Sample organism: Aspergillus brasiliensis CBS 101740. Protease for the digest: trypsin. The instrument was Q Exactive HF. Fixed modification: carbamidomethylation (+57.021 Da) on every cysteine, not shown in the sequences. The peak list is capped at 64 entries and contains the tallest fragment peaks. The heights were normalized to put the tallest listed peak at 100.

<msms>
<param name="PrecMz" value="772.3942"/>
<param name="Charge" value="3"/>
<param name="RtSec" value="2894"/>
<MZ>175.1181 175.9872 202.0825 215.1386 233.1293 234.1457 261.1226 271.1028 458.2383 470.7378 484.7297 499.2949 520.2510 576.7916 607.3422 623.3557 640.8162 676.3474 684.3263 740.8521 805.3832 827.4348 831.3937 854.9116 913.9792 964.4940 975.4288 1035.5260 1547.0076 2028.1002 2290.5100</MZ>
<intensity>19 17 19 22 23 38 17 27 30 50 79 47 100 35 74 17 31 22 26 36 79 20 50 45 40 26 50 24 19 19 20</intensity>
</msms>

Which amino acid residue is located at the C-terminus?
Lysine [K].

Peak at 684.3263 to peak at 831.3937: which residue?
The spacing comes out at 147.0674. That corresponds to phenylalanine (F), residue mass 147.0684.

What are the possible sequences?
VSRDPEFHALQAEEVPYISK (0.99)

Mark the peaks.
234.1457  y2
607.3422  y5
964.4940  y8
1035.5260  y9
458.2383  b4
684.3263  b6
831.3937  b7
484.7297  b8(2+)
520.2510  b9(2+)
576.7916  b10(2+)
640.8162  b11(2+)
676.3474  b12(2+)
740.8521  b13(2+)
805.3832  b14(2+)
854.9116  b15(2+)
233.1293  internal PY-28
261.1226  internal PY

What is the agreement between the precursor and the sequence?
Calculated m/z 772.3937 implies an error of +0.6 ppm.

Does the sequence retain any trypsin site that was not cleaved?
missed=1; after R3.

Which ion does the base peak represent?
The signal at m/z 520.2510 corresponds to b9(2+), namely the first 9 residues (VSRDPEFHA), charge 2+.

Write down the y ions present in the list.
y2, y5, y8 and y9.